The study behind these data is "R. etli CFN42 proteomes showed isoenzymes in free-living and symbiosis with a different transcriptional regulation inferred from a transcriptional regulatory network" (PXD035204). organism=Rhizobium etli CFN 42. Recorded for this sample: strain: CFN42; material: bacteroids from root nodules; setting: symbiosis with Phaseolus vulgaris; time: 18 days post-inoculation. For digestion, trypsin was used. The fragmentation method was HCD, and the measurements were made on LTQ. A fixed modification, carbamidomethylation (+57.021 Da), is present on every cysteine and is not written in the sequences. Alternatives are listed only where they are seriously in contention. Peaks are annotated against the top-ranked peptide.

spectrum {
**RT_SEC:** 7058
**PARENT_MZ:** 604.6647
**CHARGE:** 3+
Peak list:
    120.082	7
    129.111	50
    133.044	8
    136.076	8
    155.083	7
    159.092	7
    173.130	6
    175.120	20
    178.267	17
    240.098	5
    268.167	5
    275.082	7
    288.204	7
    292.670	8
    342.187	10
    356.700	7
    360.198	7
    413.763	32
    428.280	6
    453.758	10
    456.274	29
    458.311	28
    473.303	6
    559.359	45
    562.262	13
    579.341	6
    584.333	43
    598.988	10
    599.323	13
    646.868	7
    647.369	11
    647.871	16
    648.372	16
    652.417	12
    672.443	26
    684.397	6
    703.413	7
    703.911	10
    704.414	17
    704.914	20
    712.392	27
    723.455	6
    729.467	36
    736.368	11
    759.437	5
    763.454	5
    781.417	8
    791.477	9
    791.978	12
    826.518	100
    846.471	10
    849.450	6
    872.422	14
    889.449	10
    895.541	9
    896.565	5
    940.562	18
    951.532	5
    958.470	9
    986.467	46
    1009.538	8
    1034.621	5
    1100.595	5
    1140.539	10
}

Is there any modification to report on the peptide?
No reportable modification.

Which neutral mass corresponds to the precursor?
1810.972 Da, the result of (m/z minus 1.00728) times 3.

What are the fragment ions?
y1 at 175.120, y2 at 288.204, y4 at 458.311, y5 at 559.359, y6 at 672.443, y7 at 729.467, y8 at 826.518, y8²⁺ at 413.763, y9 at 940.562, y10 at 1100.595, b3 at 456.274, b4 at 584.333, b4²⁺ at 292.670, b5 at 712.392, b5²⁺ at 356.700, b6 at 872.422, b7 at 986.467, b9 at 1140.539, b9-NH3²⁺ at 562.262, a3 at 428.280, a5 at 684.397, a7 at 958.470, p-NH3³⁺ at 598.988, PG internal at 155.083, PGL internal at 268.167, CN internal at 275.082, Imm-C(cam) at 133.044, Imm-W at 159.092, p-NH3³⁺+i at 599.323

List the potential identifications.
* RWLQQCNPGLTGLIR | very high, 99%

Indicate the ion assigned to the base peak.
m/z 826.518 is labelled y8, which refers to the last 8 residues (PGLTGLIR), charge 1+.